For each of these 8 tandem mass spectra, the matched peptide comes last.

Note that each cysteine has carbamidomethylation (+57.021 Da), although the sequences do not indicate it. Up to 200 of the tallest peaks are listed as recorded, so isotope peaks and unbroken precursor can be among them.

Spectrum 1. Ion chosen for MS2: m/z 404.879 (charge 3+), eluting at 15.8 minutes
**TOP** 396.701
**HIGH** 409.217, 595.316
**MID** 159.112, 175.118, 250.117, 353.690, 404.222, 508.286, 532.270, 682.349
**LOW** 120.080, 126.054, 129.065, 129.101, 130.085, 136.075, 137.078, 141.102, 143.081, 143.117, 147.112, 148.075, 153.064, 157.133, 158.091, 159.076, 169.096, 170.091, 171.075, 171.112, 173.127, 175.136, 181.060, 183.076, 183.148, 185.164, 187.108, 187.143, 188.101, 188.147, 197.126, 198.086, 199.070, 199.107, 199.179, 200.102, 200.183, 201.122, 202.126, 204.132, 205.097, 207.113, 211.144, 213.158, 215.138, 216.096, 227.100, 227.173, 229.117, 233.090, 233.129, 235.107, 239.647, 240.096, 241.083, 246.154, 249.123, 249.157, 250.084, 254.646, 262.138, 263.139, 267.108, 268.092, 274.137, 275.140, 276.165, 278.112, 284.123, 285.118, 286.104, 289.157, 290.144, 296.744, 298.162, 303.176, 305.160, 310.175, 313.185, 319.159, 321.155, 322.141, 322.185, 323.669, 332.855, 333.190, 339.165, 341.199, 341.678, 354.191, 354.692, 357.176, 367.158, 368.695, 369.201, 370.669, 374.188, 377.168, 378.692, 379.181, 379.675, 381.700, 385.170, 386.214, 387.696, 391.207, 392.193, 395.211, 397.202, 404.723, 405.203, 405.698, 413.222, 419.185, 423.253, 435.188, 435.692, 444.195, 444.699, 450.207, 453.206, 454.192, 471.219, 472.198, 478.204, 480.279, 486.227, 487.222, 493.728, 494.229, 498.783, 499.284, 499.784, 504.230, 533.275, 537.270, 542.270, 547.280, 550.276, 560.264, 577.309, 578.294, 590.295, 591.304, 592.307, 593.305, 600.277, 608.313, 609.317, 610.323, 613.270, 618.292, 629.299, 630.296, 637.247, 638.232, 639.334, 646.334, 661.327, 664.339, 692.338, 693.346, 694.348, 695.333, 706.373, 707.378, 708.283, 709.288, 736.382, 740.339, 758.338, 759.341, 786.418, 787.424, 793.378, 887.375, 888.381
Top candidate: LIVEESEHTR
Confidence in the match: probable
Also possible: none close
Assignments:
| m/z | ion |
|---|---|
| 175.12 | y1 |
| 199.18 | a2 |
| 758.34 | y6 |
| 887.38 | y7 |
| 629.30 | y5 |
| 493.73 | y8++ |
| 158.09 | y1-NH3 |
| 435.19 | y7-H2O++ |
| 759.34 | y6 M+1 |
| 888.38 | y7 M+1 |
| 207.11 | y3++ |
| 413.22 | y3 |
| 227.17 | b2 |
| 435.69 | y7-H2O++ M+1 |
| 370.67 | y6-H2O++ |
| 444.20 | y7++ |
| 542.27 | y4 |
| 276.17 | y2 |
| 494.23 | y8++ M+1 |
| 395.21 | y3-H2O |
| 740.34 | y6-H2O |
| 630.30 | y5 M+1 |
| 379.68 | y6++ |
| 550.28 | y9++ |
| 200.18 | a2 M+1 |
| 444.70 | y7++ M+1 |

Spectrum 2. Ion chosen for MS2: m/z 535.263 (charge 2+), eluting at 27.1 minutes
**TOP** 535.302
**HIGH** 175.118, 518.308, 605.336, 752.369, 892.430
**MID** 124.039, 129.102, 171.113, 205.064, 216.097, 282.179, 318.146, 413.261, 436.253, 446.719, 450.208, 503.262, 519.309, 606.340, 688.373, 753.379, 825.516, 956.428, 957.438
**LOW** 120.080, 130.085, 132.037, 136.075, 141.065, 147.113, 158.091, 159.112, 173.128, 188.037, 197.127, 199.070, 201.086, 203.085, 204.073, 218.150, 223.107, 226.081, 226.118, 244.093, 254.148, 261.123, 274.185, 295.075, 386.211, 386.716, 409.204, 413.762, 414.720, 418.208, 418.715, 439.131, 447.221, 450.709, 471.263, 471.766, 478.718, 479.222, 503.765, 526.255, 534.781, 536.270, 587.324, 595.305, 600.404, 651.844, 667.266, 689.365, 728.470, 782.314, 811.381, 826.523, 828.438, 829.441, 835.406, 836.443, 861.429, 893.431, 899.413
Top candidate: LGM[Oxidation]M[Oxidation]SPFVR
Confidence in the match: secure
Also possible: none close
Assignments:
| m/z | ion |
|---|---|
| 518.31 | y4 |
| 605.34 | y5 |
| 752.37 | y6 |
| 175.12 | y1 |
| 892.43 | y8-CH4SO |
| 450.21 | y7++ |
| 688.37 | y6-CH4SO |
| 446.72 | y8-CH4SO++ |
| 956.43 | y8 |
| 503.26 | prec-CH4SO++ |
| 606.34 | y5 M+1 |
| 519.31 | y4 M+1 |
| 171.11 | b2 |
| 318.15 | b3 |
| 957.44 | y8 M+1 |
| 753.38 | y6 M+1 |
| 478.72 | y8++ |
| 893.43 | y8-CH4SO M+1 |
| 418.21 | y7-CH4SO++ |
| 447.22 | y8-CH4SO++ M+1 |
| 503.77 | prec-CH4SO++ M+1 |
| 450.71 | y7++ M+1 |
| 835.41 | y7-CH4SO |
| 120.08 | imm. F |
| 254.15 | b3-CH4SO |
| 274.19 | y2 |
| 899.41 | y7 |
| 479.22 | y8++ M+1 |
| 158.09 | y1-NH3 |
| 439.13 | int(GM[Oxidation]M[Oxidation]S) |
| 587.32 | y5-H2O |
| 526.26 | prec-H2O++ |

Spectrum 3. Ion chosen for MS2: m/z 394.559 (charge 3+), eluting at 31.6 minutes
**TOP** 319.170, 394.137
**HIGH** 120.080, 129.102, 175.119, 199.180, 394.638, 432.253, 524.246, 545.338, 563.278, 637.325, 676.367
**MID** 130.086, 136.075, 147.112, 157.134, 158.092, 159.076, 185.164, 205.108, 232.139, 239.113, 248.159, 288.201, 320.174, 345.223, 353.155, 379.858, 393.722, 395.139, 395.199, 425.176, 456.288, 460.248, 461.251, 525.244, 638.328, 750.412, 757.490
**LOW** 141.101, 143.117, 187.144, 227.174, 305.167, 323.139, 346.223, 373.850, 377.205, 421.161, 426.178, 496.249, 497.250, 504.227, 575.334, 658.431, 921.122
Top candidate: DATHVILISGR
Confidence in the match: secure
Also possible: none close
Assignments:
| m/z | ion |
|---|---|
| 319.17 | y3 |
| 432.25 | y4 |
| 524.25 | b5 |
| 175.12 | y1 |
| 199.18 | int(IL-CO) |
| 637.33 | b6 |
| 545.34 | y5 |
| 425.18 | b4 |
| 158.09 | y1-NH3 |
| 159.08 | a2 |
| 750.41 | b7 |
| 525.24 | b5 M+1 |
| 232.14 | y2 |
| 320.17 | y3 M+1 |
| 757.49 | y7 |
| 239.11 | int(TH) |
| 638.33 | b6 M+1 |
| 227.17 | int(IL) |
| 426.18 | b4 M+1 |
| 658.43 | y6 |
| 496.25 | a5 |

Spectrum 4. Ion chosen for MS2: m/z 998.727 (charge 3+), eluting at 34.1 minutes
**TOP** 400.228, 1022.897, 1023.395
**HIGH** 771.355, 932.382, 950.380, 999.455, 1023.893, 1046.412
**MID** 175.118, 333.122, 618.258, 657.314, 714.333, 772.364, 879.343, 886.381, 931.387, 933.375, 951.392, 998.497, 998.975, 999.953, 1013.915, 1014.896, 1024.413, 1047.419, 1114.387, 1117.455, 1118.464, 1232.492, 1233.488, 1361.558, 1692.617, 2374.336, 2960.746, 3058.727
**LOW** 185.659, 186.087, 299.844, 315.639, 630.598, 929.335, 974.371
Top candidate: GAGM[Oxidation]PGMFGGAPPSAGGGCEDADCGGPCPGAR
Confidence in the match: probable
Also possible: none close
Assignments:
| m/z | ion |
|---|---|
| 1022.90 | y21++ |
| 1023.40 | y21++ M+1 |
| 400.23 | y4 |
| 950.38 | b11 |
| 1023.89 | y21++ M+2 |
| 932.38 | b11-H2O |
| 1046.41 | y10 |
| 771.36 | y8 |
| 657.31 | y6 |
| 931.39 | y9 |
| 714.33 | y7 |
| 333.12 | b4 |
| 1117.46 | y11 |
| 1047.42 | y10 M+1 |
| 772.36 | y8 M+1 |
| 175.12 | y1 |
| 886.38 | b11-CH4SO |
| 879.34 | b10 |
| 1118.46 | y11 M+1 |
| 1692.62 | y17 |
| 974.37 | y20++ |
| 186.09 | b3 |

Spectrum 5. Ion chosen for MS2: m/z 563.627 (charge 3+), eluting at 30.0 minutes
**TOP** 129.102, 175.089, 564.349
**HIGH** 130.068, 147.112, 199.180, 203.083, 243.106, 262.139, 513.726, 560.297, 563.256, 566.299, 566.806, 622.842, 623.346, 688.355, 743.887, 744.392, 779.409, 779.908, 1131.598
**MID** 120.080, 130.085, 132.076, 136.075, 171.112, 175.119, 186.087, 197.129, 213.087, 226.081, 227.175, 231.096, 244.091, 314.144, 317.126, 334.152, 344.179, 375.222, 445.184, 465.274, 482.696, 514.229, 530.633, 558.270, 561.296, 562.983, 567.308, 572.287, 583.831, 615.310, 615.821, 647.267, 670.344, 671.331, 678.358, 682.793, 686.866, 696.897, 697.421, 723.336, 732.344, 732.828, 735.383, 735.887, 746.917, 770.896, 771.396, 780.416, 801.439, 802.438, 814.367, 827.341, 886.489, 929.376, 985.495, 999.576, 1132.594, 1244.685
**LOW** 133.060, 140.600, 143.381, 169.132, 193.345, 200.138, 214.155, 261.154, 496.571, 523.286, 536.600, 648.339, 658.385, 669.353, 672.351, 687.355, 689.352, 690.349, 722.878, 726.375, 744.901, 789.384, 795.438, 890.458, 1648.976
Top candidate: MANQISDKLQGQLDK
Confidence in the match: secure
Also possible: none close
Assignments:
| m/z | ion |
|---|---|
| 175.09 | a2 |
| 129.10 | y1-H2O |
| 779.41 | y14++ |
| 566.30 | y10++ |
| 622.84 | y11++ |
| 743.89 | y13++ |
| 243.11 | int(NQ) |
| 566.81 | y10++ M+1 |
| 779.91 | y14++ M+1 |
| 147.11 | y1 |
| 560.30 | y5 |
| 1131.60 | y10 |
| 203.08 | b2 |
| 623.35 | y11++ M+1 |
| 688.36 | y6 |
| 744.39 | y13++ M+1 |
| 262.14 | y2 |
| 678.36 | y12-NH3++ |
| 801.44 | y7 |
| 770.90 | y14-NH3++ |
| 130.09 | y1-NH3 |
| 1132.59 | y10 M+1 |
| 686.87 | y12++ |
| 314.14 | int(ANQ) |
| 445.18 | b4 |
| 671.33 | y6-NH3 |
| 780.42 | y14++ M+2 |
| 375.22 | y3 |
| 465.27 | y8++ |
| 1244.69 | y11 |
| 735.38 | y13-NH3++ |
| 317.13 | b3 |
| 567.31 | y10++ M+2 |
| 771.40 | y14-NH3++ M+1 |
| 558.27 | b5 |
| 802.44 | y7 M+1 |
| 735.89 | y13-NH3++ M+1 |
| 670.34 | y6-H2O |
| 186.09 | int(AN) |
| 561.30 | y5 M+1 |
| 689.35 | y6 M+1 |

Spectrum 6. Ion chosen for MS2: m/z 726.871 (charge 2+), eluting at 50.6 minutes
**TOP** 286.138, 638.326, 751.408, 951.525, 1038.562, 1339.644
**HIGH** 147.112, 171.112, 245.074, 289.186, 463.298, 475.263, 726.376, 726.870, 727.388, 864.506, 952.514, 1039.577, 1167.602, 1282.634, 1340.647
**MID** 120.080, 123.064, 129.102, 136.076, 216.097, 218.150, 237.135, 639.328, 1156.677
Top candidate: IGDESSILYWAAK
Confidence in the match: secure
Also possible: none close
Assignments:
| m/z | ion |
|---|---|
| 1038.56 | y9 |
| 1339.64 | y12 |
| 286.14 | b3 |
| 951.53 | y8 |
| 638.33 | y5 |
| 751.41 | y6 |
| 475.26 | y4 |
| 1340.65 | y12 M+1 |
| 289.19 | y3 |
| 171.11 | b2 |
| 147.11 | y1 |
| 864.51 | y7 |
| 1167.60 | y10 |
| 726.87 | prec++ |
| 245.07 | int(DE) |
| 1282.63 | y11 |
| 129.10 | y1-H2O |
| 136.08 | imm. Y |
| 639.33 | y5 M+1 |
| 218.15 | y2 |

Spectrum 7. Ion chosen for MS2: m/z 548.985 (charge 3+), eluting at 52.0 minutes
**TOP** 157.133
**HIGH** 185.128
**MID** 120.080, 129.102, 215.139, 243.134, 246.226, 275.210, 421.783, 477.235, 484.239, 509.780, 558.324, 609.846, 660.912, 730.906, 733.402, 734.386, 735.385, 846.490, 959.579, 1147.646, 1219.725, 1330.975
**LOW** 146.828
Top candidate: AIIEASTLIETLDKK
Confidence in the match: secure
Also possible: none close
Assignments:
| m/z | ion |
|---|---|
| 157.13 | a2 |
| 185.13 | b2 |
| 243.13 | int(IE) |
| 215.14 | int(TL) |
| 846.49 | y7 |
| 609.85 | y11++ |
| 730.91 | y13++ |
| 733.40 | y6 |
| 1147.65 | y10 |
| 959.58 | y8 |
| 129.10 | y1-H2O |
| 275.21 | y2 |

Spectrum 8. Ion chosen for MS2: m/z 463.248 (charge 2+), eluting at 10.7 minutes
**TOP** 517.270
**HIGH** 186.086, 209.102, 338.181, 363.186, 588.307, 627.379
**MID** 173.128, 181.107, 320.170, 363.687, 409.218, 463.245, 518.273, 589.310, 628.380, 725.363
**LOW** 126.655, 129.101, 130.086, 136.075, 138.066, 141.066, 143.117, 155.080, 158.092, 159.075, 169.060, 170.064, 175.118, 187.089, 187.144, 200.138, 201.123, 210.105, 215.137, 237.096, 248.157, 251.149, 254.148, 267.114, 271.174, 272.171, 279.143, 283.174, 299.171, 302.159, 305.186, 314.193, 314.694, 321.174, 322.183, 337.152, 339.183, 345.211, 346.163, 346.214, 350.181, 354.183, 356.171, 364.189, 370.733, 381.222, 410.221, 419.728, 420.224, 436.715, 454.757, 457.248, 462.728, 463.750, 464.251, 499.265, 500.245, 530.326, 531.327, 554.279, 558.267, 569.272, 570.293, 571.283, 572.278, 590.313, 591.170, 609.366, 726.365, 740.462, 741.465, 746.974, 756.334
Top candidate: SLHAPSASR
Confidence in the match: secure
Also possible: none close
Assignments:
| m/z | ion |
|---|---|
| 517.27 | y5 |
| 588.31 | y6 |
| 363.19 | y7++ |
| 338.18 | b3 |
| 209.10 | int(HA) |
| 463.25 | prec++ |
| 173.13 | a2 |
| 518.27 | y5 M+1 |
| 363.69 | y7++ M+1 |
| 725.36 | y7 |
| 589.31 | y6 M+1 |
| 320.17 | b3-H2O |
| 409.22 | b4 |
| 181.11 | int(HA-CO) |
| 175.12 | y1 |
| 463.75 | prec++ M+1 |
| 339.18 | b3 M+1 |
| 726.37 | y7 M+1 |
| 158.09 | y1-NH3 |
| 500.25 | y5-NH3 |
| 499.27 | y5-H2O |
| 571.28 | y6-NH3 |
| 419.73 | y8++ |
| 570.29 | y6-H2O |
| 381.22 | a4 |
| 410.22 | b4 M+1 |
| 141.07 | int(SA-H2O) |
| 210.11 | int(HA) M+1 |
| 201.12 | b2 |
| 251.15 | int(LH) |
| 464.25 | prec++ M+2 |
| 321.17 | b3-H2O M+1 |
| 322.18 | int(LHA) |
| 354.18 | y7-H2O++ |
| 590.31 | y6 M+2 |
| 364.19 | y7++ M+2 |
| 159.08 | int(SA) |

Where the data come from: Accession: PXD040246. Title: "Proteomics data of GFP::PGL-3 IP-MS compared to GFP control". Taxonomy: Caenorhabditis elegans. Experimental condition: material: embryos; treatment: heat stress (26 °C); extract: GFP-Trap immunoprecipitation. The proteins underwent trypsin digestion. Acquisition: HCD on Orbitrap Exploris 480.